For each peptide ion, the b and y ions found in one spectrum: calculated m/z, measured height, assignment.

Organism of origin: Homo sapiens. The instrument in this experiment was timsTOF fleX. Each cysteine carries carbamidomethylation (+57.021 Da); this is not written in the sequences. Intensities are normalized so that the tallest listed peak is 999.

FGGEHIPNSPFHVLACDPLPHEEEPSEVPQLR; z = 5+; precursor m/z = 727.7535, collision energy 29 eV
(257.161,745) (y(4) 2+), (416.262,350) (y(3)), (513.314,999) (y(4)), (528.220,432) (b(5)), (612.383,462) (y(5))
(641.304,425) (b(6)), (710.344,597) (b(13) 2+), (741.425,75) (y(6)), (766.886,97) (b(14) 2+), (802.404,477) (b(15) 2+)
(828.457,149) (y(7)), (878.947,775) (y(15) 2+), (939.933,276) (b(17) 2+)

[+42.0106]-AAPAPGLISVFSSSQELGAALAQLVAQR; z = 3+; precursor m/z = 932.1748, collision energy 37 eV
(282.145,651) (b(3)), (303.178,355) (y(2)), (353.182,59) (b(4)), (374.215,585) (y(3)), (449.777,145) (y(8) 2+)
(473.283,552) (y(4)), (485.296,677) (y(9) 2+), (549.325,736) (y(11) 2+), (586.367,460) (y(5)), (605.867,841) (y(12) 2+)
(620.340,427) (b(7)), (714.426,802) (y(6)), (733.424,414) (b(8)), (785.463,999) (y(7)), (820.456,322) (b(9))
(864.966,131) (y(17) 2+), (898.547,158) (y(8)), (969.584,289) (y(9)), (1031.550,361) (y(20) 2+), (1040.621,230) (y(10))
(1097.643,361) (y(11)), (1210.727,256) (y(12)), (1221.671,631) (y(24) 2+), (1305.716,151) (y(26) 2+)

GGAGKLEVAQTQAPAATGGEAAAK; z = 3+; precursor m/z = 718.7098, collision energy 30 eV
(456.251,384) (b(10) 2+), (472.246,746) (y(11) 2+), (484.288,337) (b(6)), (506.775,38) (b(11) 2+), (507.764,299) (y(12) 2+)
(546.288,148) (y(6)), (570.804,329) (b(12) 2+), (571.794,421) (y(13) 2+), (603.310,261) (y(7)), (606.323,999) (b(13) 2+)
(613.330,287) (b(7)), (622.318,400) (y(14) 2+), (654.849,443) (b(14) 2+), (704.357,299) (y(8)), (712.399,42) (b(8))
(775.394,215) (y(9)), (776.410,320) (b(17) 2+), (783.436,325) (b(9)), (833.431,400) (b(19) 2+), (846.432,169) (y(10))
(897.953,337) (b(20) 2+), (911.495,358) (b(10)), (943.484,451) (y(11)), (1012.542,278) (b(11)), (1014.521,291) (y(12))
(1142.580,194) (y(13)), (1211.638,139) (b(13))

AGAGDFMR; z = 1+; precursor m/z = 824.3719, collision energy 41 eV
(453.228,621) (y(3)), (519.220,985) (b(6)), (625.276,783) (y(5)), (650.260,594) (b(7)), (753.335,999) (y(7))

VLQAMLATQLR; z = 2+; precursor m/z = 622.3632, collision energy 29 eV
(288.203,192) (y(2)), (341.218,506) (b(3)), (412.255,300) (b(4)), (416.262,241) (y(3)), (517.309,189) (y(4))
(543.296,140) (b(5)), (588.346,636) (y(5)), (656.380,213) (b(6)), (701.430,884) (y(6)), (727.417,66) (b(7))
(828.465,185) (b(8)), (832.471,517) (y(7)), (903.508,999) (y(8)), (1031.567,87) (y(9)), (1144.651,182) (y(10))

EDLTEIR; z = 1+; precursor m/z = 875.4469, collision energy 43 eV
(288.203,156) (y(2)), (358.161,749) (b(3)), (459.209,140) (b(4)), (631.377,999) (y(5)), (746.404,796) (y(6))

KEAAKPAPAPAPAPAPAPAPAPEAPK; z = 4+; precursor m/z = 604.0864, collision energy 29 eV
(244.166,132) (y(2)), (258.145,127) (b(2)), (355.198,224) (y(7) 2+), (400.219,226) (b(4)), (432.751,119) (b(9) 2+)
(439.243,440) (y(9) 2+), (516.795,359) (b(11) 2+), (523.287,369) (y(11) 2+), (528.314,247) (b(5)), (541.298,310) (y(5))
(565.322,267) (b(12) 2+), (600.840,537) (b(13) 2+), (607.332,23) (y(13) 2+), (612.335,145) (y(6)), (649.367,180) (b(14) 2+)
(684.885,999) (b(15) 2+), (696.404,142) (b(7)), (709.388,661) (y(7)), (768.930,328) (b(17) 2+), (780.425,127) (y(8))
(793.457,53) (b(8)), (852.975,257) (b(19) 2+), (864.494,175) (b(9)), (877.478,252) (y(9)), (948.515,112) (y(10))
(961.547,153) (b(10)), (1032.584,254) (b(11)), (1045.568,137) (y(11)), (1116.605,104) (y(12)), (1129.636,109) (b(12))
(1200.674,147) (b(13))

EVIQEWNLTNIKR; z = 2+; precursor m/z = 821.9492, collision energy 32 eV
(530.341,699) (y(4)), (631.389,628) (y(5)), (744.473,757) (y(6)), (858.516,628) (y(7)), (1012.510,357) (b(8))
(1044.595,999) (y(8)), (1301.696,457) (y(10)), (1414.780,885) (y(11))

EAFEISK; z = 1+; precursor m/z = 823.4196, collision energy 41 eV
(347.229,865) (y(3)), (348.155,917) (b(3)), (476.271,669) (y(4)), (477.198,731) (b(4)), (590.282,999) (b(5))
(623.340,350) (y(5)), (677.314,227) (b(6))

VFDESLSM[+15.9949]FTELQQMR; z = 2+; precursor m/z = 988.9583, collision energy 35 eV
(691.330,346) (b(6)), (905.451,699) (y(7)), (925.397,999) (b(8)), (1052.519,526) (y(8)), (1072.466,206) (b(9))

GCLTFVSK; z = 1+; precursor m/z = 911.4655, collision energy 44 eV
(331.143,696) (b(3)), (333.213,809) (y(3)), (579.260,531) (b(5)), (581.329,999) (y(5)), (678.328,670) (b(6))
(694.413,367) (y(6)), (765.360,873) (b(7))

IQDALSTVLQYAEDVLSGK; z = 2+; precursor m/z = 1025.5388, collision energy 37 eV
(291.166,438) (y(3)), (357.177,999) (b(3)), (404.250,561) (y(4)), (428.214,759) (b(4)), (503.319,974) (y(5))
(541.298,462) (b(5)), (618.346,421) (y(6)), (628.330,297) (b(6)), (729.378,297) (b(7)), (747.388,553) (y(7))
(818.425,495) (y(8)), (828.446,74) (b(8)), (941.530,157) (b(9)), (981.489,545) (y(9)), (1069.589,652) (b(10))
(1109.547,512) (y(10)), (1222.631,776) (y(11)), (1232.652,157) (b(11))

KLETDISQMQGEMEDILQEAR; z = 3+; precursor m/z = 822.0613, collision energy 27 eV
(246.156,455) (y(2)), (371.229,413) (b(3)), (375.199,999) (y(3)), (487.251,592) (y(8) 2+), (503.257,335) (y(4))
(552.771,305) (y(9) 2+), (587.304,341) (b(5)), (616.303,329) (b(11) 2+), (616.341,796) (y(5)), (645.803,616) (y(11) 2+)
(680.824,730) (b(12) 2+), (700.388,305) (b(6)), (709.833,341) (y(12) 2+), (729.425,455) (y(6)), (746.345,640) (b(13) 2+)
(775.353,335) (y(13) 2+), (787.420,449) (b(7)), (810.866,939) (b(14) 2+), (844.452,401) (y(7)), (868.379,784) (b(15) 2+)
(882.898,359) (y(15) 2+), (915.478,461) (b(8)), (924.921,407) (b(16) 2+), (973.495,180) (y(8)), (981.463,227) (b(17) 2+)
(1045.493,377) (b(18) 2+), (1046.519,150) (b(9)), (1104.535,245) (y(9)), (1110.014,54) (b(19) 2+), (1145.532,395) (b(20) 2+)
(1174.577,263) (b(10)), (1290.599,138) (y(11))

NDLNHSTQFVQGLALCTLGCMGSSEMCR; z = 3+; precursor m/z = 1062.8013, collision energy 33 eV
(466.190,462) (y(3)), (595.233,669) (y(4)), (682.265,490) (y(5)), (694.775,698) (y(12) 2+), (763.373,999) (b(14) 2+)
(769.297,500) (y(6)), (826.318,471) (y(7)), (957.359,462) (y(8)), (1006.997,735) (b(18) 2+), (1065.467,490) (y(19) 2+)
(1117.389,292) (y(9)), (1174.411,500) (y(10)), (1361.107,358) (b(25) 2+), (1661.657,452) (y(14))